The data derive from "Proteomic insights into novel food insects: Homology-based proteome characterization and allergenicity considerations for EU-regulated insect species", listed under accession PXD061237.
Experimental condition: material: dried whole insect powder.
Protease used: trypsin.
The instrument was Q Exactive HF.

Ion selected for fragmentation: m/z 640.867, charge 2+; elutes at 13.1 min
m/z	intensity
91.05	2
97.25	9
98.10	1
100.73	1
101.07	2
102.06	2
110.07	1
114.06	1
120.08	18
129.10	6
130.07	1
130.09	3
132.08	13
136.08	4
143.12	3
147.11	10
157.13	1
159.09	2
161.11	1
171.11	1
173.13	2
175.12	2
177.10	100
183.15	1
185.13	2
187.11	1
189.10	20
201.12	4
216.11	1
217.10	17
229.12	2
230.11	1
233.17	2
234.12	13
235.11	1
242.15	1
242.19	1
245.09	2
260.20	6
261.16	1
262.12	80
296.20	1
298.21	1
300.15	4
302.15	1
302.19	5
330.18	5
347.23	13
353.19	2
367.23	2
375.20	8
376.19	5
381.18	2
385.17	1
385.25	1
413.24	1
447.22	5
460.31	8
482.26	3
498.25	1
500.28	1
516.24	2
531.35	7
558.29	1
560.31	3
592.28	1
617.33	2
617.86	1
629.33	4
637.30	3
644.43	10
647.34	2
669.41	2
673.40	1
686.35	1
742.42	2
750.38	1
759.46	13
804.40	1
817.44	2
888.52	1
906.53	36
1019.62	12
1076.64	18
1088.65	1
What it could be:
#1 [+57.0215]-FGIFDLALSLK (prob. 85%)
Formula: C62H97N13O16 | Calculated mass: 1279.7176 Da | Share of listed intensity explained: 74% | From protein: Apolipophorins (Q9U943) | Measured neutral mass: 1279.719 Da
Peak labels: 147.11 [y(1)], 260.20 [y(2)], 347.23 [y(3)], 460.31 [y(4)], 531.35 [y(5)], 644.43 [y(6)], 759.46 [y(7)], 906.53 [y(8)], 1019.62 [y(9)], 1076.64 [y(10)], 262.12 [b(2)], 375.20 [b(3)], 637.30 [b(5)], 750.38 [b(6)], 129.10 [y(1)-H2O], 130.09 [y(1)-NH3], 242.19 [y(2)-H2O], 888.52 [y(8)-H2O], 177.10 [a(1)], 234.12 [a(2)], 143.12 [int GI-CO], 157.13 [int LA-CO], 171.11 [int GI], 173.13 [int LS-CO], 185.13 [int LA], 201.12 [int LS], 229.12 [int DL], 233.17 [int IF-CO], 261.16 [int IF], 298.21 [int LAL], 300.15 [int DLA], 376.19 [int IFD], 385.25 [int LALS], 413.24 [int DLAL], 447.22 [int FDLA], 120.08 [Imm-F]